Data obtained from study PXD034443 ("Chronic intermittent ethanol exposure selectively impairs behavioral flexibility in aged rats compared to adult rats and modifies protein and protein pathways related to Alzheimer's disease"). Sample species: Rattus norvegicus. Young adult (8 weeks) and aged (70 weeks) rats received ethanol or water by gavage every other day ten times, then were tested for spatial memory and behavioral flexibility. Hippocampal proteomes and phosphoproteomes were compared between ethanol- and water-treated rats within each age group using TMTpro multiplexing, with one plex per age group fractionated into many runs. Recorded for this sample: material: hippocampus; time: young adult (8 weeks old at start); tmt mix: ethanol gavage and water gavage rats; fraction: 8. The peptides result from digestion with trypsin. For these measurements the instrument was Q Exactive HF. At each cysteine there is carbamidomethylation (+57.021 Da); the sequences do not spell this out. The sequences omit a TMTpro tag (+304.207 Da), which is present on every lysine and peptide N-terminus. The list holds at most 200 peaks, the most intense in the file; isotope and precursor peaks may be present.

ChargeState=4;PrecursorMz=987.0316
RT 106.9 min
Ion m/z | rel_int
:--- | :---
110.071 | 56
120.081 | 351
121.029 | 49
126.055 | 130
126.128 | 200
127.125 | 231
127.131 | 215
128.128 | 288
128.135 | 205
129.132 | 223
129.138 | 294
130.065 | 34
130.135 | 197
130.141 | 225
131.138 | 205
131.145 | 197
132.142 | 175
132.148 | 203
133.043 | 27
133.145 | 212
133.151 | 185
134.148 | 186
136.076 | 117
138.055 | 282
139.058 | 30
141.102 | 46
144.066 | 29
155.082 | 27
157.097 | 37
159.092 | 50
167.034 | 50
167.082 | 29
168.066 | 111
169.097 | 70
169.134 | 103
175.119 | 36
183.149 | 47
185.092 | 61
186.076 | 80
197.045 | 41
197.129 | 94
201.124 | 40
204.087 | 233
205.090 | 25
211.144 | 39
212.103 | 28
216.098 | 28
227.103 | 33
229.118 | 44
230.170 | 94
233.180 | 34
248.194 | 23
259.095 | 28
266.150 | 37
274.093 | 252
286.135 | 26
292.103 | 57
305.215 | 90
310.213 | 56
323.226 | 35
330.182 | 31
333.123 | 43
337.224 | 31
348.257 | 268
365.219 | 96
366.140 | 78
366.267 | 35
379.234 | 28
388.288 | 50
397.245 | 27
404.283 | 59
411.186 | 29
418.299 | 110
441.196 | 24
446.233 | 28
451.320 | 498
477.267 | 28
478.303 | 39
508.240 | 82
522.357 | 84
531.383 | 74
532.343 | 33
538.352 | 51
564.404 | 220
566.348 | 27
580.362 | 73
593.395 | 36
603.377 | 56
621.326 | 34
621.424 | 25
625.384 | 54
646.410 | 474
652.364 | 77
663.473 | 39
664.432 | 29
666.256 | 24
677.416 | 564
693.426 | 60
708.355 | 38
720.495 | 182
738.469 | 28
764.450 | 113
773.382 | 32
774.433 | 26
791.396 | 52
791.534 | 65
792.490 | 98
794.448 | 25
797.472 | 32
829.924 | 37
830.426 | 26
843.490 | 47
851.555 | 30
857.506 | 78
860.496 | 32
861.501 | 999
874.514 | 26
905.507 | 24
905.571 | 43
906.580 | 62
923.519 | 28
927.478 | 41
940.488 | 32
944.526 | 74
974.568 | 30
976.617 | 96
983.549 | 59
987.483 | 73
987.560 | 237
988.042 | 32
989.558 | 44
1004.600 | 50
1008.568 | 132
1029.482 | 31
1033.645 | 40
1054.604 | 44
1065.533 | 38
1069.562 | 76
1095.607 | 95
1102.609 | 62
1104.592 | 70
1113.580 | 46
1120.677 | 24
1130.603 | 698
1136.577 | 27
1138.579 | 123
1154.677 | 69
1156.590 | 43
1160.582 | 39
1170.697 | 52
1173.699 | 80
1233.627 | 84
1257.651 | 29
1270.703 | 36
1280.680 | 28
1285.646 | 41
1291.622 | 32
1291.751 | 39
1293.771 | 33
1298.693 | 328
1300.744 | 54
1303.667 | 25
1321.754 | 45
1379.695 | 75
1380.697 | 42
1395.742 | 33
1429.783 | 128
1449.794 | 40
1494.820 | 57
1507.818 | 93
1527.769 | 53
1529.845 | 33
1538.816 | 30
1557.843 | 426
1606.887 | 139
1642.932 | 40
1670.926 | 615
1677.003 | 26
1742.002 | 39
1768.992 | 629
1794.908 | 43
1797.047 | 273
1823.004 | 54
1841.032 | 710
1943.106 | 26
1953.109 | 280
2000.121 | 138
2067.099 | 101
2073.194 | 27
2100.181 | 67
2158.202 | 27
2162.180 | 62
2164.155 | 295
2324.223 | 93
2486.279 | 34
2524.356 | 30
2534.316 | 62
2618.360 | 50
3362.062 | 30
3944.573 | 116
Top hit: ILDPNSGEPAPVLSSPPPTDLSTFLSFPSPEK
Conf.: almost certain
Mods: only the fixed ones
Elemental formula: C168[13C]14H284N36[15N]4O56
Monoisotopic mass: 3944.0956 Da
Precursor mass error: +0.4 ppm
Matched intensity: 45%
Observed mass: 3944.097 Da
Stretches of unproven order: P4-N5, S6-E8, P9-A10, L13-S15, P17-L25
Ion assignments: immonium F at 120.08, reporter ion at 126.13, reporter ion at 127.13, reporter ion at 127.13, reporter ion at 128.13, reporter ion at 128.14, reporter ion at 129.13, reporter ion at 129.14, reporter ion at 130.14, reporter ion at 130.14, reporter ion at 131.14, reporter ion at 131.15, reporter ion at 132.14, reporter ion at 132.15, reporter ion at 133.15, reporter ion at 133.15, reporter ion at 134.15, PAP internal at 266.15, whole tag at 305.22, PVL internal at 310.21, PAPV internal at 365.22, PVLS internal at 397.25, PPTD internal at 411.19, b1 at 418.30, y1 at 451.32, PAPVL internal at 478.30, PPPTD internal at 508.24, b2 at 531.38, y2 at 580.36, PPPTDL internal at 621.33, b3 at 646.41, y3 at 677.42, y4 at 764.45, y5-H2O at 843.49, b5 at 857.51, y5 at 861.50, b7-H2O at 983.55, y6 at 1008.57, y7 at 1095.61, a8 at 1102.61, b8-NH3 at 1113.58, b8 at 1130.60, a10 at 1270.70, b10-H2O at 1280.68, b10 at 1298.69, b11 at 1395.74, b12 at 1494.82, y16 at 2067.10, y17 at 2164.16